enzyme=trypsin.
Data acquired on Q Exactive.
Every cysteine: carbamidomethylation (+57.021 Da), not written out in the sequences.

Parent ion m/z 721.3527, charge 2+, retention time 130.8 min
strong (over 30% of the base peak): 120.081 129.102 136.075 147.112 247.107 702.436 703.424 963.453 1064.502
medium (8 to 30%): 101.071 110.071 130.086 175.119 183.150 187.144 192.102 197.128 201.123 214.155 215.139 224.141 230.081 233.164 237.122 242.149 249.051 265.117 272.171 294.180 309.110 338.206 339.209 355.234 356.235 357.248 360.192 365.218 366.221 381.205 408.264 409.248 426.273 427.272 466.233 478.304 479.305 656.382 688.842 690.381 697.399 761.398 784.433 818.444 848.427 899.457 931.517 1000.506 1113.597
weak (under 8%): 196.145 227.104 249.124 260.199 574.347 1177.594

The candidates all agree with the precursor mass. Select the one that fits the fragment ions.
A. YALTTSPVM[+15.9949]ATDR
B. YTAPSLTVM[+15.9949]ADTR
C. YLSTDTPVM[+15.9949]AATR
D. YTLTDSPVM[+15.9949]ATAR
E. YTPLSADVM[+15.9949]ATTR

YTLTDSPVM[+15.9949]ATAR, choice D.

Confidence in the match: firm, 99%
Peak annotations: 136.075 Y immonium; 175.119 y1; 237.122 a2; 247.107 b2-H2O; 265.117 b2; 360.192 b3-H2O; 381.205 y7++; 697.399 y7-CH4SO; 761.398 y7; 784.433 y8-CH4SO; 848.427 y8; 899.457 y9-CH4SO; 963.453 y9; 1000.506 y10-CH4SO; 1064.502 y10; 1177.594 y11